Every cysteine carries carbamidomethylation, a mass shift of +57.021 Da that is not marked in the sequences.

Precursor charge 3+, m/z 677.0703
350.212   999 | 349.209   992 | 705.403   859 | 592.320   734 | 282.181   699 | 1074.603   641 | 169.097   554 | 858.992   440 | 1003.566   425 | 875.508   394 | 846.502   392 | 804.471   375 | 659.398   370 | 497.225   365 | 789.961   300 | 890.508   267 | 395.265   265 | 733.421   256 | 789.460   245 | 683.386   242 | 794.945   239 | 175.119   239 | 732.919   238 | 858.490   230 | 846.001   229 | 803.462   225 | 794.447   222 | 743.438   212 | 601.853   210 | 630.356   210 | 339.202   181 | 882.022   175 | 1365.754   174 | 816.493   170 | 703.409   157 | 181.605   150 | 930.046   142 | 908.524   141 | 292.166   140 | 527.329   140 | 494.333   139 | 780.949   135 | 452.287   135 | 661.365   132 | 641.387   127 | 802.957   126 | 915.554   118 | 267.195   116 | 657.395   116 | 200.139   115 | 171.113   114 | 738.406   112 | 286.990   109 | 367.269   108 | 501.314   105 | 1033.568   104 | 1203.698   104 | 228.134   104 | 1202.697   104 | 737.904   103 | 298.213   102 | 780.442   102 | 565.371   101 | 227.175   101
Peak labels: 171.113 b2+, 175.119 y1+, 282.181 internal LPA, 298.213 internal ALL, 339.202 b4+, 395.265 internal LPAL, 452.287 b5+, 494.333 internal PALLV, 565.371 b6+, 592.320 y5+, 601.853 y11++, 657.395 internal PALLVY, 683.386 y12++, 705.403 y6+, 732.919 y13++, 733.421 y13++ M+1, 780.949 y14-NH3++, 789.460 y14++, 789.961 y14++ M+1, 804.471 y7+, 846.001 y15++, 846.502 y15++ M+1, 875.508 y8+, 930.046 y17++, 1003.566 y9+, 1074.603 y10+, 1202.697 y11+, 1203.698 y11+ M+1, 1365.754 y12+
Interpretation: GLPALLVYKAQAVIGNFVR, probability 99%
Modified residues: none; Error: +0.3 ppm; Matched intensity: 51%; Bonds covered: 13 of 18; Protein match: Phosducin-like protein 1 (PhLP1, Q9VUR7); Residues whose order the peaks leave open: G1-L2, P3-A4, G15-V18
Likely interfering peptide: RISGLIYEETRGVLKVFLENVIR (4+), giving 501.314 y4+, 527.329 b5+, 630.356 y5+, 743.438 y6+, 890.508 y7+

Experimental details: The sample originates from Drosophila melanogaster. Sample details: material: ovary; genotype: transgenic Zucchini-TurboID; treatment: bait: Zucchini-TurboID; extract: streptavidin-enriched biotinylated peptides. Proteins were proteolysed with trypsin. Acquisition details: instrument Orbitrap Eclipse, fragmentation HCD.